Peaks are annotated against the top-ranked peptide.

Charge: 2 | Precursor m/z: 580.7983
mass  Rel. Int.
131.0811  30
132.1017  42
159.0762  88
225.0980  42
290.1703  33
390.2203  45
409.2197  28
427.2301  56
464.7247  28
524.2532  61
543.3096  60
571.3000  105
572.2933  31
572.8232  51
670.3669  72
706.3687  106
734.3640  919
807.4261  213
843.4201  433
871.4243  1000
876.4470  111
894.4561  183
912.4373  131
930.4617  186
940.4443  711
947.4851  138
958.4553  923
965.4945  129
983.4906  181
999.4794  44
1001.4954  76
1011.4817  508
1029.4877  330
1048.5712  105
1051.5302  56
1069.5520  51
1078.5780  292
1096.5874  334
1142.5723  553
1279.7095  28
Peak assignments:
- y1+ +L, 132.1017
- y3+ +SA, 290.1703
- y4+ +H, 427.2301
- b5+, 571.3000
- b6+ +Y, 734.3640
- b7+ +H, 871.4243
- b8+ +S, 958.4553
- b9+ +A, 1029.4877
- y4-H2O+, 409.2197
- b6-CH4SO+, 670.3669
- b7-CH4SO+, 807.4261
- b8-CH4SO+, 894.4561
- b8-H2O+, 940.4443
- b9-CH4SO+, 965.4945
- b9-H2O+, 1011.4817
- a5+, 543.3096
- a6+, 706.3687
- a8+, 930.4617
- a9+, 1001.4954
- int(SA-CO), 131.0811
- int(SA), 159.0762
- int(HS), 225.0980
Possible sequences: {"M(ox)PRGIYHSAL": "99%"}
Precursor mass error: +1.1 ppm; Backbone bonds with an ion: 5 of 9; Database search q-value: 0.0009; From protein: Focadhesin (FOCAD, Q5VW36); Location: 789-798; Measured neutral mass: 1159.582 Da

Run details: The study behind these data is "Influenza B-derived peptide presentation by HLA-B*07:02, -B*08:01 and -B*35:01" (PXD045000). Taxon: Homo sapiens. Recorded for this sample: strain: C1R.B*07:02; material: B-lymphoblastoid cells; genotype: transfected with HLA-B*07:02; treatment: uninfected; extract: HLA class I peptides immunopurified with W6/32 antibody; fraction: pool 6. Keep in mind that nobody digested this sample with a protease before measuring it. Instrument: Q Exactive.